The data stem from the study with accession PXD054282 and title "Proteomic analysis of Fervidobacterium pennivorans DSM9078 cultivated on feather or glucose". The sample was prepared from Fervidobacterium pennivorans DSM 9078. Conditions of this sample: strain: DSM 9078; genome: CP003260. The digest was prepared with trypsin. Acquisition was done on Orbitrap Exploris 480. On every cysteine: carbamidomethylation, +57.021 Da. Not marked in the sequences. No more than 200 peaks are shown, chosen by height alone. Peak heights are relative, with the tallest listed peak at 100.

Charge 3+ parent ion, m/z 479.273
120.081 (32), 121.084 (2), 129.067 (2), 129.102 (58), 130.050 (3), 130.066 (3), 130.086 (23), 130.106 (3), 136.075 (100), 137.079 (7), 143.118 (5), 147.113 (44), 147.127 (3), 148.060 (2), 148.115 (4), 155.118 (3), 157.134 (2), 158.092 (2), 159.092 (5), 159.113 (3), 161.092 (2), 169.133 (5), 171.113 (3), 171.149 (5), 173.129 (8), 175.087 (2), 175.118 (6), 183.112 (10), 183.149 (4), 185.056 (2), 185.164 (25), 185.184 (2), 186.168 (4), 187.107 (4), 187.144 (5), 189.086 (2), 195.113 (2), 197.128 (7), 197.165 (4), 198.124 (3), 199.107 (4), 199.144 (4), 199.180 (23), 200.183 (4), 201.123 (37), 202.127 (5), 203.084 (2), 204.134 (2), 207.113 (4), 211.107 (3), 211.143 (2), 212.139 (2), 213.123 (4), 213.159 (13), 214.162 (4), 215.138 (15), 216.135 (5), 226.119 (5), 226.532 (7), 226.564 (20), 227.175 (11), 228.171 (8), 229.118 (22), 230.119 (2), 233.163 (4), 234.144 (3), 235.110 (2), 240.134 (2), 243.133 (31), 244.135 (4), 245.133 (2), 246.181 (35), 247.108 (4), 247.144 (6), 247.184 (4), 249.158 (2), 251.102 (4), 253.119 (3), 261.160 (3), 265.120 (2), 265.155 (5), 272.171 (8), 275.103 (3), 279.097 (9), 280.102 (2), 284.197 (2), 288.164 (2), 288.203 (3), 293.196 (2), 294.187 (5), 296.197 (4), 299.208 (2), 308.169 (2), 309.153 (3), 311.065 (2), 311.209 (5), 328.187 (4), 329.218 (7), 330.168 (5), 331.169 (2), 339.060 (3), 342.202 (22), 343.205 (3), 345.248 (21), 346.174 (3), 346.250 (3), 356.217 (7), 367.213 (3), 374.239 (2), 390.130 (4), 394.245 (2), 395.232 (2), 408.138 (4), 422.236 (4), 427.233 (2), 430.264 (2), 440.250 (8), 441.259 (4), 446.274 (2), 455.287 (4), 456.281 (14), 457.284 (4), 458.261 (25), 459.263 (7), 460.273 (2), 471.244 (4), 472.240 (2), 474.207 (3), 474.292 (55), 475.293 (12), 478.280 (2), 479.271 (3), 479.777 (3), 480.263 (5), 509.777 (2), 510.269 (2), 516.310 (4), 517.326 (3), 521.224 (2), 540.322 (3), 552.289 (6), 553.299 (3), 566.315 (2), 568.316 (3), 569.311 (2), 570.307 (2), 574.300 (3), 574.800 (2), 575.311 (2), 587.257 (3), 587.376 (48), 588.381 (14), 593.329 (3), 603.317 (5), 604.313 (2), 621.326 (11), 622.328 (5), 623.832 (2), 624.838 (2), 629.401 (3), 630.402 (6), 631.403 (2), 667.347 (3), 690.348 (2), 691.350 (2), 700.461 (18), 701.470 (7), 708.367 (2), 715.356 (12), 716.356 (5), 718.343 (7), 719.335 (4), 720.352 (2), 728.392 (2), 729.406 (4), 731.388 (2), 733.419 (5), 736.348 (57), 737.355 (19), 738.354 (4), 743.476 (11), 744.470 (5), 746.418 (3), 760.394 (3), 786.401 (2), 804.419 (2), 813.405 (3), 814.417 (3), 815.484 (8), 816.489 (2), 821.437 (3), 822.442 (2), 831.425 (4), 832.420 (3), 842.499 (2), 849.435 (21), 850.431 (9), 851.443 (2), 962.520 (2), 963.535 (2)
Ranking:
- KSIEYDLIEVVK (confidence 0.85)
- KSIEYDLLEVVK (confidence 0.15)
The sequence fits with Ile and with Leu.
PTMs: none
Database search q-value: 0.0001
Protein: DUF4340 domain-containing protein (Ferpe_0548, H9UAZ2)
Taxon: Fervidobacterium pennivorans
Measured neutral mass: 1434.797 Da
Residues whose order the peaks leave open: K1-S2
Fragment annotation (top candidate): imm(Y) at 136.075, y1-H2O at 129.102, b6 at 736.348, y4 at 474.292, y5 at 587.376, y1 at 147.113, int(SI) at 201.123, y2 at 246.181, int(IE) at 243.133, b4 at 458.261, y1-NH3 at 130.086, int(LI-CO) at 199.180, int(DL) at 229.118, int(DLI) at 342.202, y3 at 345.248, b7 at 849.435, b6 iso1 at 737.355, y6 at 700.461, int(IE-CO) at 215.138, y4-H2O at 456.281, y5 iso1 at 588.381, y4 iso1 at 475.293, int(LI) at 227.175, b5 at 621.326, int(SI-H2O) at 183.112, int(YD) at 279.097, b7 iso1 at 850.431, y3²⁺ at 173.129, y7 at 815.484, b4-H2O at 440.250, y2-H2O at 228.171, b4 iso1 at 459.263, imm(Y) iso1 at 137.079, b6-H2O at 718.343, int(LIE) at 356.217, b3 at 329.218, y6 iso1 at 701.470, int(SIE) at 330.168, b2 at 216.135, b5 iso1 at 622.328, b3-H2O at 311.209, b5-H2O at 603.317, int(SI) iso1 at 202.127, int(VV-CO) at 171.149, int(YD-CO) at 251.102, int(IE) iso1 at 244.135, b6 iso2 at 738.354, int(LIEV) at 455.287, y4-H2O iso1 at 457.284, int(DLIE) at 471.244, int(EYD) at 408.138, b2-NH3 at 199.107, y2 iso1 at 247.184, b7-H2O at 831.425, int(EVV) at 328.187, int(VV) at 199.144, int(LI-CO) iso1 at 200.183, int(EYD-H2O) at 390.130, y1 iso1 at 148.115, b2-H2O at 198.124, a7 at 821.437, int(DLI) iso1 at 343.205, a5 at 593.329, y3 iso1 at 346.250, parent³⁺ at 479.271, int(IEYD) at 521.224, a4 at 430.264, a7 iso1 at 822.442, y7 iso1 at 816.489, int(YD) iso1 at 280.102, int(SIE) iso1 at 331.169, b8 at 962.520, int(DL) iso1 at 230.119